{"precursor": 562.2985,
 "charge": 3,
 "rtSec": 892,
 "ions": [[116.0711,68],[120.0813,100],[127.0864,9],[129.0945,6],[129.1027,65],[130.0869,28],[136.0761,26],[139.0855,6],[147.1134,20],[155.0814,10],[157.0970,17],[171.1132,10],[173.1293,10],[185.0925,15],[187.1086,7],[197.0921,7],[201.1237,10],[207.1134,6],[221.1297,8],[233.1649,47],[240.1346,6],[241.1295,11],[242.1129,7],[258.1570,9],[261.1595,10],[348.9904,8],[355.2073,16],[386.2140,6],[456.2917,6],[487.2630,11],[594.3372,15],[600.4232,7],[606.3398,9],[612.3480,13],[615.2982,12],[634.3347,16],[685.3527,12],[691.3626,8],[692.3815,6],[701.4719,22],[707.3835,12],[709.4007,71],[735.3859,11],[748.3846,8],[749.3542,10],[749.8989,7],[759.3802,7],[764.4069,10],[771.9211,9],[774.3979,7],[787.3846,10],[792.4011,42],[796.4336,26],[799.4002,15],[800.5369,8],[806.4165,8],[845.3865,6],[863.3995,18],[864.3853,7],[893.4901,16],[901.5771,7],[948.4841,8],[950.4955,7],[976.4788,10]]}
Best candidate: TRQTFTGPSPTRPAAP
Match confidence: firm
Mods: none
Matched intensity: 56%
Cleavages seen: 11 of 15
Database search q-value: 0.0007
Fragment matches:
| m/z | ion |
|---|---|
| 120.0813 | Imm-F |
| 709.4007 | y(7) |
| 116.0711 | y(1) |
| 792.4011 | b(7) |
| 796.4336 | y(8) |
| 157.0970 | PS-CO internal |
| 893.4901 | y(9) |
| 355.2073 | y(7)^2 |
| 634.3347 | b(5) |
| 185.0925 | PS internal |
| 594.3372 | y(6)-H2O |
| 612.3480 | y(6) |
| 707.3835 | a(6) |
| 487.2630 | b(4) |
| 241.1295 | b(2)-NH3 |
| 735.3859 | b(6) |
| 155.0814 | GP internal |
| 764.4069 | a(7) |
| 976.4788 | b(9) |
| 606.3398 | a(5) |
| 127.0864 | GP-CO internal |
| 258.1570 | b(2) |
| 242.1129 | GPS internal |
| 187.1086 | y(2) |
| 950.4955 | y(10) |
| 749.8989 | b(14)^2 |
| 774.3979 | b(7)-H2O |
| 240.1346 | y(3)-H2O |
| 692.3815 | y(7)-NH3 |
| 386.2140 | b(3) |

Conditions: Sample source (organism): Nitrospira moscoviensis. Sample conditions: strain: M-1; genome: NZ_CP011801.1; material: cells; medium: NOB mineral salts medium with nitrite; setting: membrane bioreactor, steady state; extract: membrane protein fraction (DDM solubilised). Proteolytic enzyme: trypsin. Note that the instrument was Q Exactive.